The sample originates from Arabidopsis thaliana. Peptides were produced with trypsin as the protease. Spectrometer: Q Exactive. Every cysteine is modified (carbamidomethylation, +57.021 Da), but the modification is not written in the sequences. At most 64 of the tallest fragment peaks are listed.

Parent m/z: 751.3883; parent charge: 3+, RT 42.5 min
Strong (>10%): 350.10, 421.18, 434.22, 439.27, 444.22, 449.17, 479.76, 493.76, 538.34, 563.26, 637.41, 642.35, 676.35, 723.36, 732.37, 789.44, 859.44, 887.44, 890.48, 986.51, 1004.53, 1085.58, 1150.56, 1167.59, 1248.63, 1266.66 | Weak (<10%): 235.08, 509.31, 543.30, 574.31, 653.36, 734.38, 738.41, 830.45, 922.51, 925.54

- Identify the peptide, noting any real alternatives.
  SM[+15.9949]DVKPNVVVYNTLLEAMGR
Certainty: 0.99

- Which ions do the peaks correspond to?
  {"986.51": "b9", "1167.59": "y10", "676.35": "y6", "887.44": "b8", "1004.53": "y9", "789.44": "y7", "1085.58": "b10", "1266.66": "y11", "890.48": "y8", "563.26": "y5", "1248.63": "b11", "1150.56": "y10-NH3", "434.22": "y4", "493.76": "b9++", "444.22": "b8++", "449.17": "b4", "732.37": "b13++", "723.36": "b13-H2O++", "859.44": "a8", "421.18": "a4", "439.27": "int. VKPN", "350.10": "b3", "922.51": "b9-CH4SO", "543.30": "b10++"}